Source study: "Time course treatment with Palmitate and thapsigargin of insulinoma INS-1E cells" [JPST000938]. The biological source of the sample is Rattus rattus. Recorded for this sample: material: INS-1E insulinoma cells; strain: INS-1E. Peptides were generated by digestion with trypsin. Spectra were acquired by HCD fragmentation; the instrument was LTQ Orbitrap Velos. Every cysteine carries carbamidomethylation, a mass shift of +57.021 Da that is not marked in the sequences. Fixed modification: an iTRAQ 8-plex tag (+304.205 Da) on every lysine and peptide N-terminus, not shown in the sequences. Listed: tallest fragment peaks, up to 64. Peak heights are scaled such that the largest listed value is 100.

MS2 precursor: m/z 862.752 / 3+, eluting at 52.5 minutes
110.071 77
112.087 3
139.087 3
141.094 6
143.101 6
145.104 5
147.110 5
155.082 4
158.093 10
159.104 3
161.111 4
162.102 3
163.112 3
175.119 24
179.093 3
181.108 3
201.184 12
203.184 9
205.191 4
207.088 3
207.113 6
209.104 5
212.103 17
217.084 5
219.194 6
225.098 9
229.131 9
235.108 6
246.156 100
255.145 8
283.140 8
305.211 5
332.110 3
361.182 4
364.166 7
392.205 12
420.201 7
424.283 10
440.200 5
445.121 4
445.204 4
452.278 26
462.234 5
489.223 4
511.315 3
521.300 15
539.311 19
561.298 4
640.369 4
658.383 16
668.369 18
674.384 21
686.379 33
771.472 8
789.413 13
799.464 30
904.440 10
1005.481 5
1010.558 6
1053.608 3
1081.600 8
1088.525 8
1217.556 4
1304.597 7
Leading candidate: FSFLPGGAHSEM(+15.99)TDDLVTDAR (confident)
Mods: oxidation on M12; Chemical formula: C105[13C]7H172N29[15N]O38S; Explained intensity: 84%; Protein: FAD-linked sulfhydryl oxidase ALR (Gfer, Q63042); Observed mass: 2585.234 Da; Stretches of unproven order: P5-G7, H9-M12
Annotation:
175.119 y1
246.156 y2
361.182 y3
462.234 y4
561.298 y5
674.384 y6
789.413 y7
904.440 y8
1005.481 y9
452.278 b1
539.311 b2
686.379 b3
799.464 b4
1010.558 b7
1081.600 b8
158.093 y1-NH3
229.131 y2-NH3
445.204 y4-NH3
1088.525 y10-CH4SO
1217.556 y11-CH4SO
1304.597 y12-CH4SO
521.300 b2-H2O
668.369 b3-H2O
424.283 a1
511.315 a2
658.383 a3
771.472 a4
1053.608 a8
155.082 internal-PG
181.108 internal-AH-CO
207.088 internal-HS-H2O
207.113 internal-SF-CO
209.104 internal-AH
212.103 internal-PGG
217.084 internal-SE
225.098 internal-HS
235.108 internal-SF
283.140 internal-PGGA
332.110 internal-TDD
420.201 internal-PGGAH
110.071 immonium H
112.087 immonium R-NH3
305.211 cleaved tag